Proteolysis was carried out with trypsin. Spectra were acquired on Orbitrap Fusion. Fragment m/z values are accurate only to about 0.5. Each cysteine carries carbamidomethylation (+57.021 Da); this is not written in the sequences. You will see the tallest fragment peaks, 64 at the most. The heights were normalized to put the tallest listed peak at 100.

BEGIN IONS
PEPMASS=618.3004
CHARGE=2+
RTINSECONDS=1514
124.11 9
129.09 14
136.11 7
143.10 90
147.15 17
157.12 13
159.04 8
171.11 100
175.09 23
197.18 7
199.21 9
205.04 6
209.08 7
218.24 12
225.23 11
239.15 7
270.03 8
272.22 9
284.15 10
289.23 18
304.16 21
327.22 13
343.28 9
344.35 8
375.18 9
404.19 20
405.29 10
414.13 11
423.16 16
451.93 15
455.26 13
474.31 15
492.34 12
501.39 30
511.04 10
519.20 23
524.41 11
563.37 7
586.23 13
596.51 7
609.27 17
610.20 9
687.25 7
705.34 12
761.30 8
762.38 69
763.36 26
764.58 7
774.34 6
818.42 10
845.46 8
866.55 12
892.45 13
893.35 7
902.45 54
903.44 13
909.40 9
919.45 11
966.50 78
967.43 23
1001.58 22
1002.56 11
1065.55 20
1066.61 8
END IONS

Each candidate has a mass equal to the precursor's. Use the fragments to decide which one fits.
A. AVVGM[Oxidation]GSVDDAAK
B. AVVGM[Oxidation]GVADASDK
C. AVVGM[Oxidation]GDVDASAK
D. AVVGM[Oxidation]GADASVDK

The answer is A. Totals of matched b and y ions: 15 for A, 11 for B, 12 for C and 12 for D.

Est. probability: 0.99
Peaks accounted for: 129.09 -> y1-H2O, 143.10 -> a2, 147.15 -> y1, 171.11 -> b2, 218.24 -> y2, 272.22 -> y3-NH3, 289.23 -> y3, 327.22 -> b4, 404.19 -> y4, 455.26 -> y9 2+, 474.31 -> b5, 519.20 -> y5, 609.27 -> precursor-H2O 2+, 687.25 -> y7-H2O, 705.34 -> y7, 762.38 -> y8, 763.36 -> y8 isotope, 909.40 -> y9, 919.45 -> a10, 966.50 -> y10, 967.43 -> y10 isotope, 1065.55 -> y11, 1066.61 -> y11 isotope